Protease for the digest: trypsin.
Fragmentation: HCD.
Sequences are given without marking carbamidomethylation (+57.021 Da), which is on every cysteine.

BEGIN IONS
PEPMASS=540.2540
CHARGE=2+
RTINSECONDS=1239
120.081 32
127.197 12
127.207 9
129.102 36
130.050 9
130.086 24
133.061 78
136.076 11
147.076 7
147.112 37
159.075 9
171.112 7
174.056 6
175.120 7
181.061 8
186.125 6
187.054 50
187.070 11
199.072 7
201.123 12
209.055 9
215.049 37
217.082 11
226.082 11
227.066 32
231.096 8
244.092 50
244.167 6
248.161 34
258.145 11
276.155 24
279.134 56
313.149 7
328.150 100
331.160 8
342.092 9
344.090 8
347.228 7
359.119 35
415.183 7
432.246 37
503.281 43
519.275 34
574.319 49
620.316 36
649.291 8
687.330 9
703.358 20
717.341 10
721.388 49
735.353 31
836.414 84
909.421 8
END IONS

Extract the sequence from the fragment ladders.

Converting the precursor at m/z 540.2540 (2+) to neutral mass gives 1078.493 Da.

Stepping through the y ions from the C-terminus, beginning from water plus a proton (19.018):
y1 147.112: +128.094 = K
y2 276.155: +129.043 = E
y? 432.246: +156.091 = a gap that may be R, or G + V (this step gives no order)
y? 503.281: +71.035 = A
y? 574.319: +71.038 = A
y? 721.388: +147.069 = F
y? 836.414: +115.026 = D
Beyond the last y ion, up to the whole peptide (MH+): 243.09 = a gap that may be D + Q, or E + N, or G + W (this step gives no order)

b ions: N-terminus first, starting mass one proton (1.007):
b2 244.092: +243.085 = a gap that may be D + Q, or E + N, or G + W (this step gives no order)
b3 359.119: +115.027 = D

Result: [243.085 Da]DFAA[156.091 Da]EK, incomplete where a mass is shown.

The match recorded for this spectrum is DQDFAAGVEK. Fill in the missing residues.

The gap of 243.085 is DQ, calculated 243.086.
The gap of 156.091 is GV, calculated 156.090.
Its calculated mass is 1078.493 Da, and the precursor gives 1078.493.

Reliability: firm, 99%
Peak identities:
mz,ion
147.112,y1
276.155,y2
432.246,y4
503.281,y5
574.319,y6
721.388,y7
836.414,y8
244.092,b2
359.119,b3
129.102,y1-H2O
130.086,y1-NH3
258.145,y2-H2O
226.082,b2-H2O
227.066,b2-NH3
342.092,b3-NH3
120.081,imm(F)